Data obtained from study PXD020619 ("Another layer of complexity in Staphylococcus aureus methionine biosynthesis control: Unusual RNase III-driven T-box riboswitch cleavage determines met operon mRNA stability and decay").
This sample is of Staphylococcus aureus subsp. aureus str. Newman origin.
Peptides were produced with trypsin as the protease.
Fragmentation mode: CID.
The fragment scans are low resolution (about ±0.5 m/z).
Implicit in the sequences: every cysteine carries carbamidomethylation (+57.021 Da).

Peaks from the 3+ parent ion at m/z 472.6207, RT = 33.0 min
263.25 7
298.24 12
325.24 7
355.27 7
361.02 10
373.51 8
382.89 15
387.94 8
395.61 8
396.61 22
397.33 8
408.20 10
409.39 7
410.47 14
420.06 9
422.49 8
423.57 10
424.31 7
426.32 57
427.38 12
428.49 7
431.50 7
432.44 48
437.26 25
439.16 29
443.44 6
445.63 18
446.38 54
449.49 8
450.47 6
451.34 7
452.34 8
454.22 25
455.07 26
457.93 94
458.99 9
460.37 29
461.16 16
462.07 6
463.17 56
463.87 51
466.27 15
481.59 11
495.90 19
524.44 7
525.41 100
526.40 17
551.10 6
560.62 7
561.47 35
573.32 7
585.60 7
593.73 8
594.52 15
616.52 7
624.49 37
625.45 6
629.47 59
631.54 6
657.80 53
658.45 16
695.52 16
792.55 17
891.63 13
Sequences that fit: {"TGK(+8.01)R(+10.01)PYAVVQLR(+10.01)": "99%"}
Chemical formula: C44[13C]18H106N10[15N]10O16
Monoisotopic mass: 1414.8403 Da
Precursor mass error: -0.0 ppm
Share of listed intensity explained: 45%
Bonds covered: 9 of 11
Organism: Staphylococcus aureus
Measured neutral mass: 1414.840 Da
Order taken from the database: R4-Y6
Peak assignments:
  525.41 y4
  629.47 y10²⁺
  426.32 y3
  446.38 b8²⁺
  657.80 y11²⁺
  624.49 y5
  561.47 y9²⁺
  439.16 y11³⁺
  495.90 b9²⁺
  792.55 b7
  526.40 y4 M+1
  695.52 y6
  891.63 b8
  427.38 y3 M+1
  298.24 y2
  387.94 b7-H2O²⁺
  263.25 y4²⁺
  616.52 b11²⁺
  625.45 y5 M+1
  443.44 b4-H2O